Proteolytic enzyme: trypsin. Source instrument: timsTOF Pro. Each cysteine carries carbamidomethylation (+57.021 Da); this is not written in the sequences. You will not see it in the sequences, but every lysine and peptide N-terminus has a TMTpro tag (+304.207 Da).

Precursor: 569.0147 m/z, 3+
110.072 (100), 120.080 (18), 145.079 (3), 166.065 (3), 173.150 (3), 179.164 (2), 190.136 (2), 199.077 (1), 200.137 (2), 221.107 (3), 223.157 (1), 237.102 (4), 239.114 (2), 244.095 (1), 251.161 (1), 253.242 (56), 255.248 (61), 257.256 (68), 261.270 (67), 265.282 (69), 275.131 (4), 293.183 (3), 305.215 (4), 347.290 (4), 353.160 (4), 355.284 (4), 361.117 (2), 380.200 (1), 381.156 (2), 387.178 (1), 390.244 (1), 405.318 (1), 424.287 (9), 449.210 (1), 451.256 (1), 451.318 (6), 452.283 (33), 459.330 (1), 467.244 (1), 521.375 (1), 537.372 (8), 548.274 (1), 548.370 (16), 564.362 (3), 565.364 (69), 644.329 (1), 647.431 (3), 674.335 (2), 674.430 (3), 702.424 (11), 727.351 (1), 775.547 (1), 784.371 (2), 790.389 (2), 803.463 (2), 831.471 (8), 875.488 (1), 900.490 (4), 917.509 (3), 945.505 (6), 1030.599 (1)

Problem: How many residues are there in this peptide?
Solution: Residues: 9.

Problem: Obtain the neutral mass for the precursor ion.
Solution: It comes to 1704.022 Da, via (m/z − 1.00728) × 3.

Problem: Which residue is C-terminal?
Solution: Lysine [K].

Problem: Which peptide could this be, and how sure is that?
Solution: FLHENLVPK
Reliability: 99%

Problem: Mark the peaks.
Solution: immonium H 110.072, immonium F 120.080, whole tag 305.215, a1 424.287, y1 451.318, b1 452.283, a2 537.372, y2 548.370, b2 565.364, y3 647.431, a3 674.430, b3 702.424, b4 831.471, a5 917.509, b5 945.505

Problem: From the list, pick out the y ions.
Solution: y1, y2 and y3.

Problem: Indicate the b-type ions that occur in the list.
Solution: b1, b2, b3, b4 and b5.

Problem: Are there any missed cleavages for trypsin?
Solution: Count: 0.

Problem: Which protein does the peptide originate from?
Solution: Isovaleryl-CoA dehydrogenase, mitochondrial (Ivd, A0A9J7G720), residues 55 to 63.